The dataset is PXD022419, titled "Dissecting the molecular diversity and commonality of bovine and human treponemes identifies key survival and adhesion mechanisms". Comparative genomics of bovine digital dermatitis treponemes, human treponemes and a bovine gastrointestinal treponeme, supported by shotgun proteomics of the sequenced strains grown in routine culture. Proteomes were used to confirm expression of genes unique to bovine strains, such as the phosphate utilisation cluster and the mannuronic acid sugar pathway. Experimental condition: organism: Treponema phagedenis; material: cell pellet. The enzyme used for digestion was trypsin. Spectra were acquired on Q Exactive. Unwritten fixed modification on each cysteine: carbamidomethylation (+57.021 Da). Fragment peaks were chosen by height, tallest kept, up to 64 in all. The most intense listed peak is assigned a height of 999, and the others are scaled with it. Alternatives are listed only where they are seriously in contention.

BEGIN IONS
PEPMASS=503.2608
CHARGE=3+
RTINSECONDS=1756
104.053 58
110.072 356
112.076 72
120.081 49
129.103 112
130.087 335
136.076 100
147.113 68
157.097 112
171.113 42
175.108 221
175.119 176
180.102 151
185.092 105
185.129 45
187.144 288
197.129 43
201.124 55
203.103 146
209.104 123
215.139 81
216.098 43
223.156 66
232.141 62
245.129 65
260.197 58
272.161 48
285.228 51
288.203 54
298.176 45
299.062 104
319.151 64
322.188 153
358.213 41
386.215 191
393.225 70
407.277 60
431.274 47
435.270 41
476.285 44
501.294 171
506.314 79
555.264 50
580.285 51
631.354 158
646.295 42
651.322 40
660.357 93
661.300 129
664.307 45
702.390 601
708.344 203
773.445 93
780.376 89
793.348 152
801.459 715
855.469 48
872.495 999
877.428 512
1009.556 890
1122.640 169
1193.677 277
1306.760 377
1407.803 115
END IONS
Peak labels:
175.12	y1
232.14	y2
555.26	y5
780.38	y7
877.43	y8
631.35	b6
197.13	b2-CH4SO
298.18	b3-CH4SO
104.05	Imm-M
110.07	Imm-H
Peptide call: LM(+15.99)TVAVPPQHADGR
ID confidence: highly likely
Precursor mass error: -0.5 ppm; Matched intensity: 15%; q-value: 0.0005; Source protein: Flagellar filament outer layer protein FlaA (FUT82_03555, A0A0B7GZY4); Residues the ladder does not order: L1-V6, P8-Q9, H10-D12
Further peaks fit a co-eluting peptide: TTLALHAVAEAQKR (3+, m/z 503.62): b2 203.10, y3 431.27, y6 702.39, y7 801.46, y8 872.50, y9 1009.56, y10 1122.64, y11 1193.68, y12 1306.76, y13 1407.80